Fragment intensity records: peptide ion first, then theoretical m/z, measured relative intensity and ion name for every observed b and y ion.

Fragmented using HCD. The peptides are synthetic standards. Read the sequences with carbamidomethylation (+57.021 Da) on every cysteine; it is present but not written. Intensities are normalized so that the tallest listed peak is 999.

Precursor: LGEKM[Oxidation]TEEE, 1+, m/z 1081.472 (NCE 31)
171.113 150 b2
277.103 30 y2
300.155 470 b3
406.146 50 y3
428.250 859 b4
575.286 999 b5
654.229 230 y5
676.333 519 b6
782.324 509 y6
805.376 789 b7
911.366 130 y7
934.419 669 b8
968.388 160 y8

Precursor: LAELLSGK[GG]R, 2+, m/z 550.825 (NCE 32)
175.119 60 y1
185.128 420 b2
314.171 569 b3
337.701 30 y5²⁺
394.243 20 y6²⁺
417.257 20 y2
427.255 190 b4
458.764 20 y7²⁺
474.278 260 y3
494.283 30 y8²⁺
540.339 20 b5
561.310 999 y4
674.394 849 y5
787.478 420 y6
916.521 390 y7
987.558 150 y8

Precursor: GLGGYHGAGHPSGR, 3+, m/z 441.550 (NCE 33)
171.113 170 b2
175.119 70 y1
208.616 350 y4²⁺
228.134 30 b3
232.140 50 y2
277.146 30 y5²⁺
285.156 10 b4
305.656 30 y6²⁺
319.172 210 y3
341.175 20 y7²⁺
369.686 160 y8²⁺
416.225 999 y4
438.215 609 y9²⁺
502.738 20 b11²⁺
519.747 60 y10²⁺
548.258 50 y11²⁺
553.284 60 y5
576.768 709 y12²⁺
585.278 30 b6
610.306 160 y6
633.310 10 y13²⁺
681.343 160 y7
713.337 20 b8
738.364 609 y8
770.358 60 b9
875.423 60 y9
907.417 30 b10

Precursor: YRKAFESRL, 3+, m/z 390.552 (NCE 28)
132.102 20 y1
224.637 50 b3²⁺
260.156 330 b4²⁺
288.203 30 y2
326.177 130 y5²⁺
333.690 170 b5²⁺
361.695 30 y6²⁺
375.235 859 y3
398.211 70 b6²⁺
425.743 40 y7²⁺
448.267 330 b3
503.793 100 y8²⁺
504.278 999 y4
519.304 240 b4
519.778 20 b8²⁺
651.346 310 y5
666.372 30 b5
722.383 60 y6

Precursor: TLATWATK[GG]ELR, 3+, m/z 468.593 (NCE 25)
175.119 110 y1
215.139 480 b2
286.176 60 b3
288.203 150 y2
330.195 40 y4²⁺
380.719 120 y5²⁺
387.224 20 b4
416.238 70 y6²⁺
417.246 170 y3
509.277 599 y7²⁺
559.801 280 y8²⁺
573.303 20 b5
595.320 999 y9²⁺
644.340 10 b6
651.862 110 y10²⁺
659.383 210 y4
760.431 440 y5
831.468 500 y6
1017.548 190 y7
1118.595 20 y8

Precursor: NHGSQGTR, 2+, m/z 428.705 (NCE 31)
175.119 90 y1
252.109 340 b2
309.131 20 b3
333.188 50 y3
371.683 370 y7²⁺
396.163 10 b4
461.247 40 y4
548.279 170 y5
605.300 999 y6
742.359 10 y7

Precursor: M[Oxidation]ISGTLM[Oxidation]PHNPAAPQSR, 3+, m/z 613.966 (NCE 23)
261.127 220 b2
348.159 70 b3
487.262 30 y4
506.228 20 b5
537.776 100 y10²⁺
557.755 30 b10²⁺
611.293 60 y11²⁺
667.835 50 y12²⁺
718.359 40 y13²⁺
726.389 70 y7
746.870 250 y14²⁺
766.347 20 b7
790.386 999 y15²⁺
840.432 20 y8
846.928 40 y16²⁺
1074.544 30 y10

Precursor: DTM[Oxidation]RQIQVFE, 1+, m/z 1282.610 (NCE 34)
217.082 200 b2
295.129 333 y2
364.117 67 b3
394.197 133 y3
520.218 733 b4
522.256 466 y4
635.340 200 y5
648.277 200 b5
761.361 133 b6
919.500 999 y7
988.488 200 b8
1135.556 400 b9
1167.583 932 y9

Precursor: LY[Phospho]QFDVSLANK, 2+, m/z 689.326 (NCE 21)
147.113 120 y1
261.156 290 y2
332.193 340 y3
357.121 999 b2
445.277 180 y4
485.180 719 b3
511.269 50 y9²⁺
532.309 959 y5
631.377 400 y6
632.248 310 b4
632.784 130 y10²⁺
746.404 579 y7
747.275 350 b5
846.343 490 b6
893.473 659 y8
933.375 90 b7
1021.531 789 y9
1046.459 100 b8
1117.497 110 b9
1231.539 60 b10
1264.561 180 y10

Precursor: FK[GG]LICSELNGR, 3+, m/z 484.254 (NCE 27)
175.119 240 y1
230.137 40 y4²⁺
232.140 100 y2
308.694 30 b4²⁺
338.175 10 y6²⁺
346.183 539 y3
388.710 30 b5²⁺
390.214 130 b2
432.226 30 b6²⁺
459.267 999 y4
496.747 20 b7²⁺
503.298 220 b3
588.310 430 y5
616.382 490 b4
652.343 60 y10²⁺
675.342 779 y6
776.412 140 b5
835.373 120 y7
863.444 90 b6
992.487 130 b7

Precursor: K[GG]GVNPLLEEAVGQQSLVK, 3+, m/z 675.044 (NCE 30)
147.113 160 y1
246.181 70 y2
300.167 20 b2
305.669 110 b5²⁺
359.265 30 y3
362.211 100 b6²⁺
399.235 70 b3
418.753 140 b7²⁺
429.756 40 y8²⁺
446.297 110 y4
483.274 150 b8²⁺
513.278 360 b4
547.796 170 b9²⁺
574.356 90 y5
583.314 100 b10²⁺
610.331 130 b5
661.359 220 b12²⁺
702.414 120 y6
723.415 400 b6
759.436 999 y7
836.499 260 b7
858.504 410 y8
929.541 310 y9
965.541 120 b8
1058.584 140 y10
1094.584 50 b9
1165.621 160 b10
1187.627 120 y11
1264.690 30 b11
1300.711 90 y12

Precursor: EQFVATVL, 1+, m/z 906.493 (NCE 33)
231.170 44 y2
258.108 999 b2
332.218 11 y3
405.177 768 b3
504.245 220 b4
575.282 66 b5
676.330 44 b6